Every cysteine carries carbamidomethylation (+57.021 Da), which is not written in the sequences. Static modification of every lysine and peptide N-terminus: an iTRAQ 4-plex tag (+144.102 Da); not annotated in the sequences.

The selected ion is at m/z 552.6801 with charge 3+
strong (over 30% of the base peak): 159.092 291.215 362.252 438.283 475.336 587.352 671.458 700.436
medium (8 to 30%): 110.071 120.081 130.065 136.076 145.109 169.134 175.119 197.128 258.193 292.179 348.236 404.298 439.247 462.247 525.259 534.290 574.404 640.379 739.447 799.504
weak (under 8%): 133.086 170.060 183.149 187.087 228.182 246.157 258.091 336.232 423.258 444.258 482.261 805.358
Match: ILTDIVWPVIAK - very high, 99%
Modifications: only the fixed ones; Chemical formula: C75[13C]6H134N16[15N]2O18; Monoisotopic mass: 1655.0265 Da; Error: -4.9 ppm; Bonds covered: 9 of 11; Taxon: Mus musculus; Precursor neutral mass: 1655.018 Da
Assigned peaks:
- 145.109: tag ion
- 159.092: Imm-W
- 169.134: internal-PV-CO
- 197.128: internal-PV
- 258.193: b1
- 291.215: y1
- 336.232: y5^2
- 362.252: y2
- 475.336: y3
- 574.404: y4
- 587.352: b4
- 671.458: y5
- 700.436: b5
- 799.504: b6

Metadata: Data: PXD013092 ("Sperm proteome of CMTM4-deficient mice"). The sample material stems from Mus musculus. Recorded for this sample: material: sperm; itraq mix: Cmtm4 knockout and wild type. The protease used was trypsin. Analysis was carried out on Q Exactive.